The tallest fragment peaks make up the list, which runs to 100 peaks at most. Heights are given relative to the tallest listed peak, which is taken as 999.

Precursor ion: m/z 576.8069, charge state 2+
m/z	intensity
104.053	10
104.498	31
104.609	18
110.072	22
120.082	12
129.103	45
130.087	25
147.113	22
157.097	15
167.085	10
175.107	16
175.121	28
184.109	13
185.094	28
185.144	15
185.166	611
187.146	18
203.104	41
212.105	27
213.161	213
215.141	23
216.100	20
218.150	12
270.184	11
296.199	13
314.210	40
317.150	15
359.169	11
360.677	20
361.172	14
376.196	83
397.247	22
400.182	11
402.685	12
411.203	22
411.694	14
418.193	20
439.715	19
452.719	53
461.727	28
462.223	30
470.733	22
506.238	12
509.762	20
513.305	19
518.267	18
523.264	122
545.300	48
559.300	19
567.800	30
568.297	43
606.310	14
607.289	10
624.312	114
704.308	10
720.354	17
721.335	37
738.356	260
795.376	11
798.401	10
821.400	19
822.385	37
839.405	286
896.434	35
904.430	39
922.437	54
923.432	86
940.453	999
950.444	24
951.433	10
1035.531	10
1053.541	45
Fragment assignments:
| m/z | ion |
|---|---|
| 940.453 | y9 |
| 185.166 | a2 |
| 839.405 | y8 |
| 738.356 | y7 |
| 213.161 | b2 |
| 523.264 | y5 |
| 624.312 | y6 |
| 923.432 | y9-NH3 |
| 376.196 | y4 |
| 922.437 | y9-H2O |
| 1053.541 | y10 |
| 568.297 | prec-NH3^2 |
| 203.104 | internal-TT |
| 314.210 | b3 |
| 721.335 | y7-NH3 |
| 822.385 | y8-NH3 |
| 462.223 | y9-NH3^2 |
| 567.800 | prec-H2O^2 |
| 175.121 | y1 |
| 185.094 | internal-TT-H2O |
| 461.727 | y9-H2O^2 |
| 215.141 | internal-IT |
| 397.247 | b4-H2O |
| 411.203 | y8-H2O^2 |
| 470.733 | y9^2 |
| 216.100 | internal-TN |
| 418.193 | internal-TTNT |
| 360.677 | y7-H2O^2 |
| 821.400 | y8-H2O |
| 187.146 | internal-IT-CO |
| 518.267 | y10-H2O^2 |
| 720.354 | y7-H2O |
| 317.150 | internal-TTN |
| 361.172 | y7-NH3^2 |
| 606.310 | y6-H2O |
| 411.694 | y8-NH3^2 |
| 296.199 | b3-H2O |
| 506.238 | y5-NH3 |
| 120.082 | imm F |
| 359.169 | y4-NH3 |
| 607.289 | y6-NH3 |
| 1035.531 | y10-H2O |
Candidates, best first:
- VITTNTFGGSR (0.99)
Formula: C49H81N15O17
Precursor error: +5.0 ppm
Explained intensity: 85%
Bond coverage: 8 of 10
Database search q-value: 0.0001
Protein match: Methionine synthase (C3Y92_10120, A0A4V0YQU9)
Observed mass: 1151.599 Da
Order not shown by the fragments: G8-S10

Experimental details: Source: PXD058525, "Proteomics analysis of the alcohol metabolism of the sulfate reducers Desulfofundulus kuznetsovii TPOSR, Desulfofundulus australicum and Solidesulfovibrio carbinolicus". Peptides were produced with trypsin as the protease. MS/MS on Orbitrap Exploris 480, fragmentation by HCD.